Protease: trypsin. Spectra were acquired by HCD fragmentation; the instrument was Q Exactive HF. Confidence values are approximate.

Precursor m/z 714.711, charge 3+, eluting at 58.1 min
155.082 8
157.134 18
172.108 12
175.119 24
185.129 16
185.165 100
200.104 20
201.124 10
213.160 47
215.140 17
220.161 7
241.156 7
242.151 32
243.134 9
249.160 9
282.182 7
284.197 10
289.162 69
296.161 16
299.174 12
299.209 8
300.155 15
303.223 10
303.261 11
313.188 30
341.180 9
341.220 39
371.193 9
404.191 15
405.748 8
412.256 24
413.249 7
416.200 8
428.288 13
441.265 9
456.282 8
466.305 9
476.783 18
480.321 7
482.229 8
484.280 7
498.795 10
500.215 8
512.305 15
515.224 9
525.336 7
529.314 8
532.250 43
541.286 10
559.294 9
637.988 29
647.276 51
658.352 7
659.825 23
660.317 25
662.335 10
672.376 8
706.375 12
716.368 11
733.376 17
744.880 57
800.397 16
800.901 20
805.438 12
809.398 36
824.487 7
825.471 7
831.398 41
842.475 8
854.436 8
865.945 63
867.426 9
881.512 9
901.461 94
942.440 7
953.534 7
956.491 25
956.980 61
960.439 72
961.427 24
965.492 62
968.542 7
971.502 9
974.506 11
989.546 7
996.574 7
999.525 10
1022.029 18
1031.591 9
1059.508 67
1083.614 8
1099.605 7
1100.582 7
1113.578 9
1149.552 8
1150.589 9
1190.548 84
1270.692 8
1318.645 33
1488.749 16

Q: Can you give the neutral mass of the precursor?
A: 2141.111 Da, calculated as (m/z − 1.00728) × 3.

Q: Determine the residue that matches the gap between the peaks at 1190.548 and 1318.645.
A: The gap amounts to 128.097; the matching residue is lysine (K) at residue mass 128.095.

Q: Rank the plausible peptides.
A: VLQALEGLKMVEK[Propionyl]DQDGGR, 0.90

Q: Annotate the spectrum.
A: {"175.119": "y1", "289.162": "y3", "404.191": "y4", "532.250": "y5", "647.276": "y6", "831.398": "y7", "416.200": "y7^2+", "960.439": "y8", "1059.508": "y9", "1190.548": "y10", "1318.645": "y11", "659.825": "y11^2+", "716.368": "y12^2+", "1488.749": "y13", "744.880": "y13^2+", "809.398": "y14^2+", "865.945": "y15^2+", "901.461": "y16^2+", "965.492": "y17^2+", "1022.029": "y18^2+", "213.160": "b2", "341.220": "b3", "412.256": "b4", "525.336": "b5", "824.487": "b8", "1083.614": "b10", "515.224": "y5-17", "942.440": "y8-18", "800.397": "y14-18^2+", "956.491": "y17-18^2+", "956.980": "y17-17^2+", "185.165": "a2", "157.134": "internal AL-28", "172.108": "internal QA-28", "185.129": "internal AL", "200.104": "internal QA", "215.140": "internal LE-28", "242.151": "internal LQ", "243.134": "internal LE", "299.209": "internal GLK", "300.155": "internal K[Propionyl]D", "313.188": "internal LQA", "371.193": "internal ALEG", "800.901": "y14-18^2+ 13C"}

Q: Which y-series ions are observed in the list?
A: y1, y3, y4, y5, y6, y7, y8, y9, y10, y11, y12, y13, y14, y15, y16, y17 and y18.

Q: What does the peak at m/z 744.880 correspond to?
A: m/z 744.880: y13^2+, the last 13 residues (GLKMVEKDQDGGR), charge 2+.

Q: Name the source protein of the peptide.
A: Small ribosomal subunit protein eS19 (RPS19, P39019), residues 103 to 121.